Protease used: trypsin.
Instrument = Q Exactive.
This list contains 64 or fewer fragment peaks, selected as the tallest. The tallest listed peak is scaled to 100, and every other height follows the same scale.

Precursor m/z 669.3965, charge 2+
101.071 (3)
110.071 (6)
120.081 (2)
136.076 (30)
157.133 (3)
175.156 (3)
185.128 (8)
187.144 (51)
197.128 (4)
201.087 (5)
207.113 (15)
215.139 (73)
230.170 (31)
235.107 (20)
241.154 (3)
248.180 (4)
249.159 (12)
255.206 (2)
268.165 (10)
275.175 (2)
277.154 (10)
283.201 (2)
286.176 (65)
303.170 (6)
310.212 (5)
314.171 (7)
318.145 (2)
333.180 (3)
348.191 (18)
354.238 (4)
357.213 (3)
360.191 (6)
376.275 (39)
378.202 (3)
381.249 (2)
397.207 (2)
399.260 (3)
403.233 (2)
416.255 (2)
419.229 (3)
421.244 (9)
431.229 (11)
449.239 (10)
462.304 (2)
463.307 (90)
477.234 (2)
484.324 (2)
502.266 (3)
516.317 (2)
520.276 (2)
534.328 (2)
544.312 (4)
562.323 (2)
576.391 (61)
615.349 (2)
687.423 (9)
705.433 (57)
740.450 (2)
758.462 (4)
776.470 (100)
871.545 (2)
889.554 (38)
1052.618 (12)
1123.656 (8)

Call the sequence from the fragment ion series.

The neutral mass of the precursor (m/z 669.3965, 2+) is 1336.778 Da.

In the y series, reading runs from the C-terminus and begins at water plus a proton (19.018):
y1 376.275: +357.257 = K(+229.16)
y2 463.307: +87.032 = S
y3 576.391: +113.084 = L/I
y4 705.433: +129.042 = E
y5 776.470: +71.037 = A
y6 889.554: +113.084 = L/I
y7 1052.618: +163.064 = Y
y8 1123.656: +71.038 = A
Final y -> MH+: 214.13 = possibly L/I + T (order not shown)

In the b series, reading runs from the N-terminus and begins at a proton (1.007):
b2 215.139: +214.132 = possibly L/I + T (order not shown)
b3 286.176: +71.037 = A
b4 449.239: +163.063 = Y
b5 562.323: +113.084 = L/I

Combined: [214.132 Da]AYLAELSK(+229.16). These steps give only the mass of each gap. L is written for L/I.

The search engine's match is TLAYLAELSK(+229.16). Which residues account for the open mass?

TL weighs 214.132, for the gap of 214.132.
The whole peptide comes to 1336.781 Da, against 1336.778 measured.

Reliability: near certain, 99%
Assigned peaks: 376.275: y1 | 463.307: y2 | 576.391: y3 | 705.433: y4 | 776.470: y5 | 889.554: y6 | 1052.618: y7 | 1123.656: y8 | 215.139: b2 | 286.176: b3 | 449.239: b4 | 562.323: b5 | 687.423: y4-18 | 758.462: y5-18 | 871.545: y6-18 | 197.128: b2-18 | 268.165: b3-18 | 431.229: b4-18 | 544.312: b5-18 | 615.349: b6-18 | 187.144: a2 | 421.244: a4 | 534.328: a5 | 157.133: int(LA-28) | 185.128: int(LA) | 201.087: int(AE) | 207.113: int(AY-28) | 235.107: int(AY) | 249.159: int(YL-28) | 277.154: int(YL) | 314.171: int(LAE) | 348.191: int(LAY) | 419.229: int(AYLA) | 477.234: int(YLAE) | 136.076: Y immonium | 230.170: intact tag